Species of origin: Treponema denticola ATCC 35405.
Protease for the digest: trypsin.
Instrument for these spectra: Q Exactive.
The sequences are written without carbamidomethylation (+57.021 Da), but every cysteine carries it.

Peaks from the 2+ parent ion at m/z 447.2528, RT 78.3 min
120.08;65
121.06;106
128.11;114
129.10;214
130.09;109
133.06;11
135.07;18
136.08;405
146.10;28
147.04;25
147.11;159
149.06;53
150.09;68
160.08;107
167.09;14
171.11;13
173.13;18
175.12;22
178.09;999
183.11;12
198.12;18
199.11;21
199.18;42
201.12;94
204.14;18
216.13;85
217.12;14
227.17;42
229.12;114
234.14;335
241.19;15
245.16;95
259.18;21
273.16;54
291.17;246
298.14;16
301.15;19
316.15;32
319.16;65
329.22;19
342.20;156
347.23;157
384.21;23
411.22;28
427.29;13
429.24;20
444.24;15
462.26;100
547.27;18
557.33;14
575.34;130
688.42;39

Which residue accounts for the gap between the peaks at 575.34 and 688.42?
The two peaks differ by 113.08; this matches leucine or isoleucine (L/I), residue mass 113.08.

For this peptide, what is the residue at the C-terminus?
Lysine [K].

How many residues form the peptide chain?
Peptide length = 7 residues.

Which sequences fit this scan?
[+42.0106]-YLLDLSK, 0.90

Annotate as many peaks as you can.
{"a1": 178.09, "imm(Y)": 136.08, "y2": 234.14, "a2": 291.17, "y1-H2O": 129.10, "y1": 147.11, "y3": 347.23, "int LLD": 342.20, "y5": 575.34, "int LD": 229.12, "y1-NH3": 130.09, "y4": 462.26, "int LS": 201.12, "y2-H2O": 216.13, "b2": 319.16, "int LL-CO": 199.18, "int LL": 227.17, "y6": 688.42, "int DLS": 316.15, "int LDLS": 429.24, "y3-H2O": 329.22, "b2-H2O": 301.15, "b4": 547.27, "int LS-CO": 173.13, "int DLS-H2O": 298.14, "y4-H2O": 444.24, "y5-H2O": 557.33, "y2-NH3": 217.12, "int LS-H2O": 183.11}

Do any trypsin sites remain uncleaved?
No missed cleavages.